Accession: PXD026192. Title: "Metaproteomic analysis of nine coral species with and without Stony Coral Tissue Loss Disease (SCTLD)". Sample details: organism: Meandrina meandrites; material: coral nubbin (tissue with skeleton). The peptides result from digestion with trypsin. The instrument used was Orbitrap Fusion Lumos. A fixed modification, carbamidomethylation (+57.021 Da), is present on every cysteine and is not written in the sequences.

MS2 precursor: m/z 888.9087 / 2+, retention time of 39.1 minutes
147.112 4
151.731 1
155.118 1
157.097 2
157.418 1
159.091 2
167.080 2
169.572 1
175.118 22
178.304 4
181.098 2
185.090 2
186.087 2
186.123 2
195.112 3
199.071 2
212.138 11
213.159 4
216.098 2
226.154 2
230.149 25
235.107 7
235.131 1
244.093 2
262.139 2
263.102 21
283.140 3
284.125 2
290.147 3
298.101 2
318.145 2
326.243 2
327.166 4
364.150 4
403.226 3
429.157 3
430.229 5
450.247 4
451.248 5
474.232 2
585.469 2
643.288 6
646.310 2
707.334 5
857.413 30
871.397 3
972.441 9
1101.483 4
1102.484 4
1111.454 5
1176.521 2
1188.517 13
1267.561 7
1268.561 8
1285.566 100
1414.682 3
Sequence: FDTKPSEDGSYFIDR (confidence 99%)
Chemical formula: C79H113N19O28
Calculated monoisotopic mass: 1775.8002 Da
Share of listed intensity explained: 77%
Backbone bonds with an ion: 10 of 14
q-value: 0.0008
Observed mass: 1775.803 Da
Labelled peaks:
y1: 175.12
y2: 290.15
y3: 403.23
y7: 857.41
y8: 972.44
y9: 1101.48
y10: 1188.52
y11: 1285.57
y11(2+): 643.29
y12(2+): 707.33
b2: 263.10
b3: 364.15
y11-18: 1267.56
b4-18: 474.23
a2: 235.11
internal PS-28: 157.10
internal PS-18: 167.08
internal PS: 185.09
internal TK-18: 212.14
internal KP: 226.15
internal TK: 230.15
y9 isotope: 1102.48
y11-18 isotope: 1268.56